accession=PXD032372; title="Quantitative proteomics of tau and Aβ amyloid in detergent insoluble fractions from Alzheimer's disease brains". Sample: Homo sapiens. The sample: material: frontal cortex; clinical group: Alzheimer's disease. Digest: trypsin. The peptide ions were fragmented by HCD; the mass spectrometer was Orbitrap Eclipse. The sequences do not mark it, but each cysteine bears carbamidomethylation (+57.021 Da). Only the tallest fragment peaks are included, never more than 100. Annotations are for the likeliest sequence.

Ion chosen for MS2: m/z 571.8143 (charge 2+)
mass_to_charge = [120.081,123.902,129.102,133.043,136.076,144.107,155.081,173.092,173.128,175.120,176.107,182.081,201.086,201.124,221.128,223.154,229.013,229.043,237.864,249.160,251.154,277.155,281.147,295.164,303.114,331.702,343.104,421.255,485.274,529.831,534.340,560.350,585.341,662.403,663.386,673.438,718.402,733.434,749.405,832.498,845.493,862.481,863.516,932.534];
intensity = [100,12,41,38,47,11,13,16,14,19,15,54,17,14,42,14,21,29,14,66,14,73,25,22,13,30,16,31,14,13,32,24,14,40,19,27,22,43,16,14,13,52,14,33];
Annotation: imm. Y 136.08, y1 182.08, a2 223.15, b2 251.15, y2 281.15, b6++ 331.70, b4 421.26, b5 534.34, b6 662.40, b7 733.43, b8 862.48
Likeliest peptide: HIAVLQAEVY
Match confidence: 0.99
Elemental formula: C53H83N13O15; Error: +0.8 ppm; Bonds covered: 7 of 9; Measured neutral mass: 1141.614 Da; Peptide ends: one end was not made by the enzyme